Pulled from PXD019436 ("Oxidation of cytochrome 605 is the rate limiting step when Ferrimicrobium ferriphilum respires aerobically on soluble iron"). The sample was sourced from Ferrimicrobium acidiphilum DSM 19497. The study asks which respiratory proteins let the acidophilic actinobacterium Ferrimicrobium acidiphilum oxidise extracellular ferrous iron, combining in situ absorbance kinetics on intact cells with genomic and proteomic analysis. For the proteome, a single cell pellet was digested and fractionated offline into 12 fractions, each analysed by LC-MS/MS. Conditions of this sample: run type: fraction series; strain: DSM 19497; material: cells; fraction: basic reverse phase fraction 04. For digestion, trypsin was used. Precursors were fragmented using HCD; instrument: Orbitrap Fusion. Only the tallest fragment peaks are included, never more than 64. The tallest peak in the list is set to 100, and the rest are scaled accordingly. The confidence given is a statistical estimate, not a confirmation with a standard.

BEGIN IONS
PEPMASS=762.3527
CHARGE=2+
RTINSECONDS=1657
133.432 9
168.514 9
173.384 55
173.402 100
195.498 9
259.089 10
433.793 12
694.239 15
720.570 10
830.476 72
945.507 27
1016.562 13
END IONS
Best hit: YDNDADPSIISGTR, 0.60
Observed mass: 1522.691 Da
Fragment annotation: b6 = 694.239, y8 = 830.476, y9 = 945.507